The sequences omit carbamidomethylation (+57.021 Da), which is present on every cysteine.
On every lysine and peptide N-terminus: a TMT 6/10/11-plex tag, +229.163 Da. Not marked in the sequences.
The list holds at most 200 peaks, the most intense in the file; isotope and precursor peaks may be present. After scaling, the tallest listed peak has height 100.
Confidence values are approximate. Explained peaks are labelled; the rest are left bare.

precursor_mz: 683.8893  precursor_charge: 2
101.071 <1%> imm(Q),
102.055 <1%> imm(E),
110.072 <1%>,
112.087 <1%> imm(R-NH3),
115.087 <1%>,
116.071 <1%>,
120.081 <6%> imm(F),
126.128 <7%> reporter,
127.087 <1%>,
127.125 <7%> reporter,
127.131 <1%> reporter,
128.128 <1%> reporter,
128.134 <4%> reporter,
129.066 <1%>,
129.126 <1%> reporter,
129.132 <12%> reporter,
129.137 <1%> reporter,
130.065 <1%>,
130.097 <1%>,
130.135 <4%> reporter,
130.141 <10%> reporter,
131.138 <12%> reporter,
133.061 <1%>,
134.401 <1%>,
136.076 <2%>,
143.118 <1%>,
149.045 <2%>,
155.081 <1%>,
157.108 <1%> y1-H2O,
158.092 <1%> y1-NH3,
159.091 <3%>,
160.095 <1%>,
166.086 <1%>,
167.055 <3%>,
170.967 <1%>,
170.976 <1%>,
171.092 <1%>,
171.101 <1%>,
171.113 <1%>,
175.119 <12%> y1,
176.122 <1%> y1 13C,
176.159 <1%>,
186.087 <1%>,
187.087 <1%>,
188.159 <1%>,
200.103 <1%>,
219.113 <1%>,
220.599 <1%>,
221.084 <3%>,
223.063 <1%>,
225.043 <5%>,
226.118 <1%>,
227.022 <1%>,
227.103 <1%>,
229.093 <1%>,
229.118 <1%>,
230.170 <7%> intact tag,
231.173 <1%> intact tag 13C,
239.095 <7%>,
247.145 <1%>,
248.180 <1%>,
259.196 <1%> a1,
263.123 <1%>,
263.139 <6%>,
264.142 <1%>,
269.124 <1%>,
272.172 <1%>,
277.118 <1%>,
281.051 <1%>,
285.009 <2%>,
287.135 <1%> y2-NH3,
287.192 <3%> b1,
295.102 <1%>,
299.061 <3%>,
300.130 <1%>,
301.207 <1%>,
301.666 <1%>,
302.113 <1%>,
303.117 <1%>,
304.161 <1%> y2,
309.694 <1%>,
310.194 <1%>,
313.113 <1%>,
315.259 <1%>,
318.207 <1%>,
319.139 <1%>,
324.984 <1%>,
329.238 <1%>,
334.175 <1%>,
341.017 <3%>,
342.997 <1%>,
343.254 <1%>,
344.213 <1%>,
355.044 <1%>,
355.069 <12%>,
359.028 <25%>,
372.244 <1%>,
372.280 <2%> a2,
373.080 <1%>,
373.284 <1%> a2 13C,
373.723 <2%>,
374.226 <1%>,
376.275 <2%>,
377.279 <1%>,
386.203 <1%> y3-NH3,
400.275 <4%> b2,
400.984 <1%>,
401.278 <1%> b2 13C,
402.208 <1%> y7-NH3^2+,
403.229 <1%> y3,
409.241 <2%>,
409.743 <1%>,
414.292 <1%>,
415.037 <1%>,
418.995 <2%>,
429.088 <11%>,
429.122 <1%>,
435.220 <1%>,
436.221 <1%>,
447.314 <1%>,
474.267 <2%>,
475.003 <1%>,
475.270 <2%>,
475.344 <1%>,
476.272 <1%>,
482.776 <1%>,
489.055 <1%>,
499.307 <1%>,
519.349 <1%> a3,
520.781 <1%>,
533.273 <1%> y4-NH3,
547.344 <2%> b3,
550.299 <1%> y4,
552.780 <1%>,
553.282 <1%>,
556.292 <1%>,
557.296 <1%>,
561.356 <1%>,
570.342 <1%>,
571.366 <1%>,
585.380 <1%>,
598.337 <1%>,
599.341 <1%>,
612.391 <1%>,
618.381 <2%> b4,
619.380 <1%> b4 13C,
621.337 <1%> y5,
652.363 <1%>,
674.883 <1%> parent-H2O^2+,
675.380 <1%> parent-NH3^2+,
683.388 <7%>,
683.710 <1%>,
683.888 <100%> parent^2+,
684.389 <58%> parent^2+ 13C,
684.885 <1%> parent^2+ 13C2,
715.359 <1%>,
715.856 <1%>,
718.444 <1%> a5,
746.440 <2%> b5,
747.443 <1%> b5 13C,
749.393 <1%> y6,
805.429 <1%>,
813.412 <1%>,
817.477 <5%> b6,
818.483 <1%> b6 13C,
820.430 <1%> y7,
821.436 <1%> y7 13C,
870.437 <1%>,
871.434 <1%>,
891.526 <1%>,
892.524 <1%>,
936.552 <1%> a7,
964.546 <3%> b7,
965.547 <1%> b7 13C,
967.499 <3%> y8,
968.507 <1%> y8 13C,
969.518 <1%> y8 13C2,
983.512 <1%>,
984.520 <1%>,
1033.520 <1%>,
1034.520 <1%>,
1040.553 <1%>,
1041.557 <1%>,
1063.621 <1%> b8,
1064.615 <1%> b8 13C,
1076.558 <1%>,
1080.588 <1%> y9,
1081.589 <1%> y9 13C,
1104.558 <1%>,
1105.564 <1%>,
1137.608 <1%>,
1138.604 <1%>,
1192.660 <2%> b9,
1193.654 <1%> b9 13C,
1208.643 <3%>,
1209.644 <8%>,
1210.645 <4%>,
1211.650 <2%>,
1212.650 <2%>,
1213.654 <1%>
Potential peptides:
* GIFAQAFVER	firm
PTMs: only the fixed ones; Chemical formula: C61[13C]4H100N15[15N]O16; Monoisotopic mass: 1365.7608 Da; Precursor error: +2.4 ppm; Bond coverage: 9 of 9; Source protein: DUF1722 domain-containing protein (DQK91_11510, A0A6P1ZGQ4); Taxon: Oceanidesulfovibrio marinus; Observed mass: 1365.764 Da; Stretches of unproven order: none

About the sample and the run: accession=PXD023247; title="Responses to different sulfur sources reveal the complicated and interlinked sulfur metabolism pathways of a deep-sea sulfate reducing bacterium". Source organism: Oceanidesulfovibrio marinus. Sample conditions: run type: fraction series; strain: CS1; material: cells. The peptides result from digestion with trypsin. Fragmentation by HCD; spectra measured on Q Exactive Plus.